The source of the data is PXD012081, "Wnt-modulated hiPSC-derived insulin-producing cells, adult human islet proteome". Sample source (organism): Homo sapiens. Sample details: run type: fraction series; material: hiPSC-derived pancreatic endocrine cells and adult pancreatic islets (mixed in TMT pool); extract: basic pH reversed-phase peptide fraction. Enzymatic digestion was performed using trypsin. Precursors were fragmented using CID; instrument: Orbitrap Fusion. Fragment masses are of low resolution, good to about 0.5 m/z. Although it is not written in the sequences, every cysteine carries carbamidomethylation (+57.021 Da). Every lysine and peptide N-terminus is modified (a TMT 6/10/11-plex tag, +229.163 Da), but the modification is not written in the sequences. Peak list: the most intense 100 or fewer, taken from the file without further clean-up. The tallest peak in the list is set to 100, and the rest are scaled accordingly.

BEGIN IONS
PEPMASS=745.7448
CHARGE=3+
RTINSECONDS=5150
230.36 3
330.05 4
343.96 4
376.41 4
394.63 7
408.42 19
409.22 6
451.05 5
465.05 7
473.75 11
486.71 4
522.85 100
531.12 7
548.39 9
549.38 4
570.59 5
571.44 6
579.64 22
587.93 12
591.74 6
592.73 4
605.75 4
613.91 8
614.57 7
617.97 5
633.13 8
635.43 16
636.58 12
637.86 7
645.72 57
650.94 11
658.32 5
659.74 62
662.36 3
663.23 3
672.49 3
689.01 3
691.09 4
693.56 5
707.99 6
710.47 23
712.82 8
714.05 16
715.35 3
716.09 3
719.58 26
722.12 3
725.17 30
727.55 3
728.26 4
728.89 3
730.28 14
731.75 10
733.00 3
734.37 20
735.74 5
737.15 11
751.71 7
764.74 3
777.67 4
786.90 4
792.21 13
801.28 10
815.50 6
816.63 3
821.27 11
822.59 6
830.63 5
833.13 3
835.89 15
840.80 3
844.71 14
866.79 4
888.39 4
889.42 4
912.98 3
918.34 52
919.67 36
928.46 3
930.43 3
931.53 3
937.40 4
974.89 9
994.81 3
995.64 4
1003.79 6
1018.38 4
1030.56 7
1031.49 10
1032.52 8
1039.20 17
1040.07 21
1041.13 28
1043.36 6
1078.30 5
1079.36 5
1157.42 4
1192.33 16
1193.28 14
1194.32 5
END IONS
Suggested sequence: KVELDNCPSVSPYLR (0.99)
Mods: only the fixed ones
Matched intensity: 36%
Backbone bonds with an ion: 11 of 14
Residues whose order the peaks leave open: K1-E3, P12-Y13
Peaks accounted for: b7++ (659.74) | y11-NH3++ or y11-H2O++ (645.72) | y8 (918.34) | b6++ (579.64) | y6 (734.37) | b3++ (408.42) | y10 (1192.33) | y5 (635.43) | b11-NH3++ or b11-H2O++ (835.89) | b11++ (844.71) | y10 iso1 (1193.28) | y10-H2O++ (587.93) | y7 (821.27) | b14++ (1031.49) | b10++ (801.28) | y4 (548.39) | b13++ (974.89) | b3 (815.50) | y4 iso1 (549.38) | b4 (928.46) | b3 iso1 (816.63)